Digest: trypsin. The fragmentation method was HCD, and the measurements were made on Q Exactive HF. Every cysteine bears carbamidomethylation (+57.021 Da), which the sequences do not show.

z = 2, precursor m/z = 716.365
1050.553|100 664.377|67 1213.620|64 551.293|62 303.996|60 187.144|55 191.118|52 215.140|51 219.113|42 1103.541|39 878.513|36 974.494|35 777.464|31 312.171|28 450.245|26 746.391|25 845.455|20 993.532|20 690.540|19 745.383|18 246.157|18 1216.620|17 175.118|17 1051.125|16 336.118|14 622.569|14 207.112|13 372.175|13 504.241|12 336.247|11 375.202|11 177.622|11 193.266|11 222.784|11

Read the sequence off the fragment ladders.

Precursor: m/z 716.365; charge: 2+; neutral mass: 1430.715 Da.

y ions, from the C-terminus, starting at water plus a proton (19.018):
y1 175.118: +156.100 = R
y2 246.157: +71.039 = A
y4 450.245: +204.088 = a gap (could be F + G, in either order)
y5 551.293: +101.048 = T
y6 664.377: +113.084 = L/I
y7 777.464: +113.087 = L/I
y8 878.513: +101.049 = T
y9 993.532: +115.019 = D
y10 1050.553: +57.021 = G
y11 1213.620: +163.067 = Y
MH+ - last y ion: 218.10 = a gap (could be A + F, in either order)

Combined: {218.10}YGDTLLT{204.088}AR. These steps give only the mass of each gap. L = Leu or Ile.

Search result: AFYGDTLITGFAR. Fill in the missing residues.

218.10: AF, 218.106 by calculation
204.088: GF, 204.090 by calculation
Whole peptide: calculated 1430.719 Da, measured 1430.715.

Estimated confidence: 99%
Fragment assignments: 1050.553 = y10+, 664.377 = y6+, 1213.620 = y11+, 551.293 = y5+, 187.144 = int TL-CO, 191.118 = a2+, 215.140 = int TL, 219.113 = b2+, 878.513 = y8+, 777.464 = y7+, 450.245 = y4+, 993.532 = y9+, 246.157 = y2+, 175.118 = y1+, 336.118 = int YGD